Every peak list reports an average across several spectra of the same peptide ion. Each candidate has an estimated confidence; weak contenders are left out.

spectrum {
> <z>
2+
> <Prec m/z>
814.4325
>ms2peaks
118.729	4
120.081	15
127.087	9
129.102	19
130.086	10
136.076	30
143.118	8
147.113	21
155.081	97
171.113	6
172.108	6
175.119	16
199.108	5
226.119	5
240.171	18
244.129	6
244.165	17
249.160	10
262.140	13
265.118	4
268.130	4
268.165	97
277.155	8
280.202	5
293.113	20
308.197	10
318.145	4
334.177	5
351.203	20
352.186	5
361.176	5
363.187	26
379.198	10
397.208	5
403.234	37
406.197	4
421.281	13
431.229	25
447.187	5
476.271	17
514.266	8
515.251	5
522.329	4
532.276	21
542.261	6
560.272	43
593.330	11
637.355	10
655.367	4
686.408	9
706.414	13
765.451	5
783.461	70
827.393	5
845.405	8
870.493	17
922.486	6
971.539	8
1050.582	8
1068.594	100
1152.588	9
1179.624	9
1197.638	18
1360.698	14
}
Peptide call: PGLYEPTSPPIITDK, very strong, 99%
Mods: none; Formula: C75H118N16O24; Backbone bonds with an ion: 12 of 14; From protein: Quinoprotein glucose dehydrogenase (gcd, P15877); Species: Escherichia coli
Ion assignments:
* 147.113 = y1
* 262.140 = y2
* 363.187 = y3
* 476.271 = y4
* 686.408 = y6
* 783.461 = y7
* 870.493 = y8
* 971.539 = y9
* 1068.594 = y10
* 1197.638 = y11
* 1360.698 = y12
* 155.081 = b2
* 268.165 = b3
* 431.229 = b4
* 560.272 = b5
* 845.405 = b8
* 1152.588 = b11
* 129.102 = y1-H2O
* 130.086 = y1-NH3
* 244.129 = y2-H2O
* 765.451 = y7-H2O
* 1050.582 = y10-H2O
* 1179.624 = y11-H2O
* 542.261 = b5-H2O
* 827.393 = b8-H2O
* 127.087 = a2
* 240.171 = a3
* 403.234 = a4
* 532.276 = a5
* 143.118 = GL-CO internal
* 171.113 = GL internal
* 199.108 = PT internal
* 249.160 = LY-CO internal
* 265.118 = YE-CO internal
* 277.155 = LY internal
* 293.113 = YE internal
* 308.197 = PPI internal
* 334.177 = GLY internal
* 406.197 = LYE internal
* 421.281 = PPII internal
* 522.329 = PPIIT internal
* 593.330 = PTSPPI internal
* 637.355 = PPIITD internal
* 136.076 = immonium Y

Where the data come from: The sample analysed here came from Escherichia coli. The experiment used HCD for fragmentation.